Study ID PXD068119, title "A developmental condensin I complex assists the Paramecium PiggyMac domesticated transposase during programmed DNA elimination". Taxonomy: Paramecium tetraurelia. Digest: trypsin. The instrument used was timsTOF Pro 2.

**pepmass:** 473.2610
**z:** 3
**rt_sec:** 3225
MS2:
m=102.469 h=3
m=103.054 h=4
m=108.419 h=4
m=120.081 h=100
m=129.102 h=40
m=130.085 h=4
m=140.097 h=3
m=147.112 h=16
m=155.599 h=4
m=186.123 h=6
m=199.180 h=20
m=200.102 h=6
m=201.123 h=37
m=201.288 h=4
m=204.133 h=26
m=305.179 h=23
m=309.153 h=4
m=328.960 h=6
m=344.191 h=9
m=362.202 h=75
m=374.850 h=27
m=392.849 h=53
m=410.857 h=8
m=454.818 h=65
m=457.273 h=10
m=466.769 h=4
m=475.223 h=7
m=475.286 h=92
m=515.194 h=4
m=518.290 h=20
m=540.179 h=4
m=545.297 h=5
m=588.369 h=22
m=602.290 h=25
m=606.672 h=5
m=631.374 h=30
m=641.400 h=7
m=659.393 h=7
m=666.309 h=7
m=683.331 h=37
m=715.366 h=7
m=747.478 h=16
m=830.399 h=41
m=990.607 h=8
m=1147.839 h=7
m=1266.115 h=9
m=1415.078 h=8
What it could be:
* DIKPDNFLIGTGK 0.99
Modified residues: none
Theoretical neutral mass: 1416.7613 Da
Matched intensity: 59%
Backbone bonds with an ion: 7 of 12
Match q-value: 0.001
Observed mass: 1416.761 Da
Stretches of unproven order: D1-N6
Peak annotations: immonium F (120.081), y1-H2O+ (129.102), y1-NH3+ (130.085), y1+ (147.112), y2-H2O+ (186.123), a2+ (201.123), y2+ (204.133), y3+ (305.179), y4-H2O+ (344.191), y4+ (362.202), y5-H2O+ (457.273), y5+ (475.286), y6+ (588.369), b6-NH3+ (666.309), b6+ (683.331), b7+ (830.399)